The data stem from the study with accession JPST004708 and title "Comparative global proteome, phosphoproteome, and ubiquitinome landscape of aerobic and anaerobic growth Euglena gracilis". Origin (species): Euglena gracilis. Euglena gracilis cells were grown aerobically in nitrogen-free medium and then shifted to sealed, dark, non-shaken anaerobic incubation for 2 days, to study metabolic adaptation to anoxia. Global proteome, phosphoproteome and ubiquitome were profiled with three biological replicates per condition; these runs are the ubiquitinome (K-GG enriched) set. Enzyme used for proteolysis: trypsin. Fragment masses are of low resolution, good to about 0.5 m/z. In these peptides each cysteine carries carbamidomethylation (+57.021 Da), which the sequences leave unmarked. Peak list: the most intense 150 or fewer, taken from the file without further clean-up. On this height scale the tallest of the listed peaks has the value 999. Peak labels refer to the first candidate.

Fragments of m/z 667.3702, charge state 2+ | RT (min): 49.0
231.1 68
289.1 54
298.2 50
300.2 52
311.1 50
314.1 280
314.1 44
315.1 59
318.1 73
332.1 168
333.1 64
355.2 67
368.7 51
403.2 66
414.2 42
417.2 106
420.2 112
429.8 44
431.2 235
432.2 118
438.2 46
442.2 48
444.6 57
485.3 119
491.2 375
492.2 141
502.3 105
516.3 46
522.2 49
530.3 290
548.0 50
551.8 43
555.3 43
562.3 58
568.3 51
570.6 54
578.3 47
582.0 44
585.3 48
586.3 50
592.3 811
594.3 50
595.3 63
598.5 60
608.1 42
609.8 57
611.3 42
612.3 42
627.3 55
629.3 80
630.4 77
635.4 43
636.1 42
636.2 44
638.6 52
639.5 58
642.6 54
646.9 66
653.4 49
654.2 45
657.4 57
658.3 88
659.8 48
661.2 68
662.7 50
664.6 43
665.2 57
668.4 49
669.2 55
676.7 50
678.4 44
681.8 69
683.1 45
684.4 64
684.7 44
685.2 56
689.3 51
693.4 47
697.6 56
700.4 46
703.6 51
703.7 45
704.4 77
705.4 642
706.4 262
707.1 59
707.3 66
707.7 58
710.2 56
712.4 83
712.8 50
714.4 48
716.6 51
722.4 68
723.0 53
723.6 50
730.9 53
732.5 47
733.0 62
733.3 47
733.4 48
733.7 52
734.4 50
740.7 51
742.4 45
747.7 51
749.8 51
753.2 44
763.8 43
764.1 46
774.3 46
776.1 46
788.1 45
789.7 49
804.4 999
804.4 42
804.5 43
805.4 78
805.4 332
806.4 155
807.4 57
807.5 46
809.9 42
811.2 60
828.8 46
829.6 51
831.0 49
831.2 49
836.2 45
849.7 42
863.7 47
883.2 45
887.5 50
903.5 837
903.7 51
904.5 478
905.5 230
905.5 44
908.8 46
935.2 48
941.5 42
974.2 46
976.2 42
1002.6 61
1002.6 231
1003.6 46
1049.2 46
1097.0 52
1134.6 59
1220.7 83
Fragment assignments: 289.1 [y2+] | 314.1 [b3-H2O+] | 332.1 [b3+] | 420.2 [y3+] | 431.2 [b4+] | 491.2 [y4+] | 492.2 [y4+ iso1] | 502.3 [a5+] | 530.3 [b5+] | 592.3 [y5+] | 629.3 [b6+] | 658.3 [precursor-H2O++] | 705.4 [y6+] | 706.4 [y6+ iso1] | 742.4 [b7+] | 804.4 [y7+] | 903.5 [y8+] | 1002.6 [y9+] | 1003.6 [y9+ iso1] | 1220.7 [y11+]
Suggested sequence: LSMVVVLTAMNR, 0.99
PTMs: none | Elemental formula: C57H104N16O16S2 | Error: +0.1 ppm | Explained intensity: 43% | Cleavages seen: 9 of 11 | Order taken from the database: S2-M3, N11-R12